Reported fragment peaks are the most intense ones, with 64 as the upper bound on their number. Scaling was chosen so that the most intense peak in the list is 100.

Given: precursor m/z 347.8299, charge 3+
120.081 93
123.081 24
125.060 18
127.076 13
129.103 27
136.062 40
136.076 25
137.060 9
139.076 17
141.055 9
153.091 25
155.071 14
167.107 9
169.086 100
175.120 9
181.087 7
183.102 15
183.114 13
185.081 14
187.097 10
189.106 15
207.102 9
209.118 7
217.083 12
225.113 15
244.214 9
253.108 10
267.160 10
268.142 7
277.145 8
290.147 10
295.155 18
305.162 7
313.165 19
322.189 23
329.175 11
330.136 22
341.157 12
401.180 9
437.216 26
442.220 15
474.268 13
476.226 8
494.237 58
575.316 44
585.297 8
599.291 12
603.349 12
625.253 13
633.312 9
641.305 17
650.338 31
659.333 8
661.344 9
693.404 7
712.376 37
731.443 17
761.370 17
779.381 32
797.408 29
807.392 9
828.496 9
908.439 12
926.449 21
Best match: DERFGDRF [high]
Chemical formula: C45H64N14O15 | Calculated mass: 1040.4676 Da | Backbone bonds with an ion: 6 of 7 | Measured neutral mass: 1040.468 Da | Order not shown by the fragments: R7-F8
Fragment matches:
120.081 93 immonium F
123.081 24 unassigned
125.060 18 unassigned
127.076 13 unassigned
129.103 27 unassigned
136.062 40 unassigned
136.076 25 unassigned
137.060 9 unassigned
139.076 17 unassigned
141.055 9 unassigned
153.091 25 unassigned
155.071 14 unassigned
167.107 9 unassigned
169.086 100 unassigned
175.120 9 unassigned
181.087 7 unassigned
183.102 15 unassigned
183.114 13 unassigned
185.081 14 unassigned
187.097 10 unassigned
189.106 15 unassigned
207.102 9 unassigned
209.118 7 unassigned
217.083 12 a2
225.113 15 unassigned
244.214 9 unassigned
253.108 10 unassigned
267.160 10 unassigned
268.142 7 unassigned
277.145 8 unassigned
290.147 10 unassigned
295.155 18 unassigned
305.162 7 y2-NH3
313.165 19 unassigned
322.189 23 y2
329.175 11 unassigned
330.136 22 unassigned
341.157 12 unassigned
401.180 9 b3
437.216 26 y3
442.220 15 unassigned
474.268 13 unassigned
476.226 8 y4-H2O
494.237 58 y4
575.316 44 unassigned
585.297 8 unassigned
599.291 12 unassigned
603.349 12 unassigned
625.253 13 unassigned
633.312 9 unassigned
641.305 17 y5
650.338 31 unassigned
659.333 8 unassigned
661.344 9 unassigned
693.404 7 unassigned
712.376 37 unassigned
731.443 17 unassigned
761.370 17 unassigned
779.381 32 unassigned
797.408 29 y6
807.392 9 unassigned
828.496 9 unassigned
908.439 12 y7-H2O
926.449 21 y7

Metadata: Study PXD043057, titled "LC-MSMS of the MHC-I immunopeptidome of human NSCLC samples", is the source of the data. The sample was obtained from Homo sapiens. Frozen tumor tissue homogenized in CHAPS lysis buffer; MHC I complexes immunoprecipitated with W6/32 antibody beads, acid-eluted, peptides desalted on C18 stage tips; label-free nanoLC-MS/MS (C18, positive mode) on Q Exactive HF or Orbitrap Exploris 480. Experimental condition: material: lung tumor tissue; clinical group: non-small cell lung carcinoma; extract: MHC class I immunoprecipitation (W6/32), eluted peptides. Keep in mind that nobody digested this sample with a protease before measuring it.